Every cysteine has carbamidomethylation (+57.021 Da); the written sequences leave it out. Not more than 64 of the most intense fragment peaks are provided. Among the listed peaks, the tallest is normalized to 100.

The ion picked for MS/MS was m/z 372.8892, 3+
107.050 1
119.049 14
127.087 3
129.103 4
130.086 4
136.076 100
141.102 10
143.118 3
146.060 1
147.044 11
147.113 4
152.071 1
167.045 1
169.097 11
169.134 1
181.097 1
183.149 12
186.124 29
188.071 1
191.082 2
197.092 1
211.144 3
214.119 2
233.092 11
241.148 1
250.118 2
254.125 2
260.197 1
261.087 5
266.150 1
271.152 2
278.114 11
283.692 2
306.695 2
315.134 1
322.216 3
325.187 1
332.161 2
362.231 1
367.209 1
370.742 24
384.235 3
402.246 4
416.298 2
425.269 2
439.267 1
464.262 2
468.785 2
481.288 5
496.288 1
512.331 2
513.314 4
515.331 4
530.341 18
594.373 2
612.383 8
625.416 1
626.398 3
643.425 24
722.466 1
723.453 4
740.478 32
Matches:
1. YNVPLNRLK	99%
Calculated monoisotopic mass: 1115.6451 Da; Intensity explained: 73%; Bond coverage: 7 of 8; Protein match: LIM domain and actin-binding protein 1 (Lima1, Q9ERG0); Position in protein: 190-198; Taxon: Mus musculus; Precursor neutral mass: 1115.646 Da; Order taken from the database: Y1-N2
Ions assigned: 129.10 is y1-H2O; 130.09 is y1-NH3; 136.08 is imm Y; 147.11 is y1; 183.15 is internal PL-CO; 186.12 is internal NV-CO; 211.14 is internal PL; 214.12 is internal NV; 250.12 is a2; 260.20 is y2; 261.09 is b2-NH3; 271.15 is internal NR; 278.11 is b2; 322.22 is y5^2; 325.19 is internal PLN; 362.23 is y6-NH3^2; 370.74 is y6^2; 384.24 is internal LNR; 416.30 is y3; 468.79 is y8-NH3^2; 481.29 is internal PLNR; 512.33 is y4-H2O; 513.31 is y4-NH3; 530.34 is y4; 594.37 is internal PLNRL; 626.40 is y5-NH3; 643.43 is y5; 723.45 is y6-NH3; 740.48 is y6

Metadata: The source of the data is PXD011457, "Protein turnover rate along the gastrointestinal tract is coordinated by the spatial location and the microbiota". The sample comes from Mus musculus. Sample details: fraction: SAX fraction pH 11. Protease used: trypsin. Precursors were fragmented using HCD.